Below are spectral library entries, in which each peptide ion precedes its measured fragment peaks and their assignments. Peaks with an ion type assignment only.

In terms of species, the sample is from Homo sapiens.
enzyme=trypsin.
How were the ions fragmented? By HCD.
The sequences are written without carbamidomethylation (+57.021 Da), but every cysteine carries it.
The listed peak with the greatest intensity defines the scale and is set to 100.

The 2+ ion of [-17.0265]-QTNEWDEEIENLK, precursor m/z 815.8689
129.102 41% = y1-H2O
130.086 27% = y1-NH3
147.113 60% = y1
159.091 50% = W immonium
185.092 10% = a2
195.076 34% = b2-H2O
213.087 18% = b2
215.139 20% = int EI-CO
216.097 14% = int TN
226.082 53% = int NE-H2O
243.134 13% = int EI
244.092 95% = int NE
245.076 17% = int DE
260.196 36% = y2
302.113 10% = int WD
309.119 68% = b3-H2O
327.129 88% = b3
357.176 23% = int IEN
357.212 17% = y3-NH3
374.118 45% = int DEE
374.239 71% = y3
428.176 22% = a4
431.156 10% = int EWD
438.161 16% = b4-H2O
439.144 18% = b4-NH3
456.171 100% = b4
485.270 25% = y4-H2O
486.253 12% = y4-NH3
487.203 16% = int DEEI
503.281 83% = y4
560.198 20% = int EWDE
616.365 51% = y5
642.250 48% = b5
727.396 11% = y6-H2O
745.408 30% = y6
874.449 42% = y7
989.476 91% = y8
Confidence: confident